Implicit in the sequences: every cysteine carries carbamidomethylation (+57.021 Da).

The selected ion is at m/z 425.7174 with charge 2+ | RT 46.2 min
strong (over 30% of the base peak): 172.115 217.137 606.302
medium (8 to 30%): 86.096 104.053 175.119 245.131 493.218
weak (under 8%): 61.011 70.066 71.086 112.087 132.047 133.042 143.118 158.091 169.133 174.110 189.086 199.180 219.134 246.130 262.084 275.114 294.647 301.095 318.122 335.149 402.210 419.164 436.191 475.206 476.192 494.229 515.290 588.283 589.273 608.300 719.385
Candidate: MILGTCR
Est. probability: 99%
Runners-up: none close
Modified residues: only the fixed ones; Calculated monoisotopic mass: 849.4201 Da; Explained intensity: 74%; Protein's organism: Streptococcus pneumoniae; Neutral mass: 849.420 Da
Peak assignments: 86.096 -> L/I immonium | 104.053 -> M immonium | 112.087 -> R-NH3 immonium | 133.042 -> C(cam) immonium | 158.091 -> y1-NH3 | 175.119 -> y1 | 217.137 -> a2 | 245.131 -> b2 | 262.084 -> TC internal | 294.647 -> y5-H2O^2+ | 318.122 -> y2-NH3 | 335.149 -> y2 | 475.206 -> y4-H2O | 476.192 -> y4-NH3 | 493.218 -> y4 | 589.273 -> y5-NH3 | 606.302 -> y5 | 719.385 -> y6

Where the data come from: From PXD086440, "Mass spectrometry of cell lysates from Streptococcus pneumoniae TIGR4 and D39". The study covers Streptococcus pneumoniae TIGR4 and Streptococcus pneumoniae D39. Sample details: strain: D39; genotype: wild type; material: cell lysate; extract: size-exclusion fractions 4-5, >10 kDa, SDS-PAGE band. Enzymatic digestion was performed using trypsin. Spectra from Q Exactive HF.